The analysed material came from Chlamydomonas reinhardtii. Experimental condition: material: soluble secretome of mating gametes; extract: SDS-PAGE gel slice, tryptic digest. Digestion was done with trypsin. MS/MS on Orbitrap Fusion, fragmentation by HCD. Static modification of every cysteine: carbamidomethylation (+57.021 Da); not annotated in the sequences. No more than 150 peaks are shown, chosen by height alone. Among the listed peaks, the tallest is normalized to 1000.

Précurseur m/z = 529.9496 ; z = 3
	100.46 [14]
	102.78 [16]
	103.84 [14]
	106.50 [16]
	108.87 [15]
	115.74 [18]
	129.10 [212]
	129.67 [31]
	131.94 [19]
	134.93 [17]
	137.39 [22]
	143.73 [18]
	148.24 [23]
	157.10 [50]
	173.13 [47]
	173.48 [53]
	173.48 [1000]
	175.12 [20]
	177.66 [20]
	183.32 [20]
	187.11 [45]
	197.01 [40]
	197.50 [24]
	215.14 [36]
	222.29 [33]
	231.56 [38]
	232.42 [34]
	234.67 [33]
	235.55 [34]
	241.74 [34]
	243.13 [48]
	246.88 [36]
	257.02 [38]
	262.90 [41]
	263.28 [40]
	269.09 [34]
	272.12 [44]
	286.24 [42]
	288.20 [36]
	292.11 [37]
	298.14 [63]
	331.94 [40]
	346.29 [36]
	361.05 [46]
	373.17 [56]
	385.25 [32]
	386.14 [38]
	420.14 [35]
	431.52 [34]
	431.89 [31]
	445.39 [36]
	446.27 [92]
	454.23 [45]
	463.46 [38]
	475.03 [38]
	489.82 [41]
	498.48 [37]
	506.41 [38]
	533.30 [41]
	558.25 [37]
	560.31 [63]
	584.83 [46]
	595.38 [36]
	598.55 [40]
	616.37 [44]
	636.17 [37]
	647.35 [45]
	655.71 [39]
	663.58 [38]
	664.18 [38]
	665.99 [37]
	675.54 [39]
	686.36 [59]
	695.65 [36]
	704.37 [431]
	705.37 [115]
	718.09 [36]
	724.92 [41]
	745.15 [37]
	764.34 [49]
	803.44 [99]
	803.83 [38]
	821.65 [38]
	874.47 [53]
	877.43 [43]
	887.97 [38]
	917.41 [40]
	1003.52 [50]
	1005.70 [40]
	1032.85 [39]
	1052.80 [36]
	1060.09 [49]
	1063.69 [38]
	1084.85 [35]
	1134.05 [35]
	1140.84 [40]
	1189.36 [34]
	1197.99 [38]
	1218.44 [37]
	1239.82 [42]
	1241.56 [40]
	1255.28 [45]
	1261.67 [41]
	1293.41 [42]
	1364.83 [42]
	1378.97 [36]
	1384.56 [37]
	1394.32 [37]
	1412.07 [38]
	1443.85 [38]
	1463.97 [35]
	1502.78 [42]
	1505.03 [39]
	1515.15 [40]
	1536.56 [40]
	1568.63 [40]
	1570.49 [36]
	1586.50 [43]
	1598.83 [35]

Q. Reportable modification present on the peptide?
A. No, nothing to report.

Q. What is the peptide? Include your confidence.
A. GVDTVLEAVGSNSALR [firm]

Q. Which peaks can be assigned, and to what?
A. a2 129.10 | b2 157.10 | y1 175.12 | b3 272.12 | y2 288.20 | b4 373.17 | y4 446.27 | b5-H2O 454.23 | y5 560.31 | y6 647.35 | y7-H2O 686.36 | y7 704.37 | y7 13C 705.37 | y8 803.44 | y9 874.47 | y10 1003.52

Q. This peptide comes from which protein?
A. Enoyl reductase (ER) domain-containing protein (CHLRE_10g431550v5, A8IB95), residues 287 to 302.